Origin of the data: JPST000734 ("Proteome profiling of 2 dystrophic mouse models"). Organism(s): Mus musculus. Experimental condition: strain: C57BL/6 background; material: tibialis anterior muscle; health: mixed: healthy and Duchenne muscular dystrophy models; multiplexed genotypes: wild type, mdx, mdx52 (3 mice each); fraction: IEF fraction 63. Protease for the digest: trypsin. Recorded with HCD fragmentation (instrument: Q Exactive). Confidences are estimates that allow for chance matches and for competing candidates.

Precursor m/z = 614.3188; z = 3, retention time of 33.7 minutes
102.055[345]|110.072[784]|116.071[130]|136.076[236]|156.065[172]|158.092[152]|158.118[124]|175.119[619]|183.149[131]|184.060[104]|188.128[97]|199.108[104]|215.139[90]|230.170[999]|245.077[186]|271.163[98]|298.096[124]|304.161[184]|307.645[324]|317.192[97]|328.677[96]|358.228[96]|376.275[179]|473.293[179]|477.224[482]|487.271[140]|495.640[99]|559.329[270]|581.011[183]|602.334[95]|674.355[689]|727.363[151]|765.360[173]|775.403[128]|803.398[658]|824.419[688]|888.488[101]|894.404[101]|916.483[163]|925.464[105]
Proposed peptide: [TMT6plex]-TK[Succinyl]DELTPLHC[Carbamidomethyl]AAR - high, 90%
Chemical formula: C75[13C]4H130N21[15N]O26S
Precursor error: -0.3 ppm
Backbone bonds with an ion: 10 of 12
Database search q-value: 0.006
Source protein: Ankyrin-1 (Ank1, Q02357)
Protein positions: 265-277
Neutral mass: 1839.935 Da
Order not shown by the fragments: T1-K2
Interpreted peaks: 102.06 E immonium, 110.07 H immonium, 158.09 y1-NH3, 175.12 y1, 199.11 int. TP, 215.14 int. LT, 230.17 whole tag, 245.08 int. DE, 271.16 b2-H2O++, 298.10 int. HC[Carbamidomethyl], 307.65 y5++, 317.19 y3, 328.68 b3-H2O++, 477.22 y4, 559.33 b2, 674.36 b3, 727.36 y6, 775.40 a4, 803.40 b4, 824.42 y7, 888.49 a5, 916.48 b5, 925.46 y8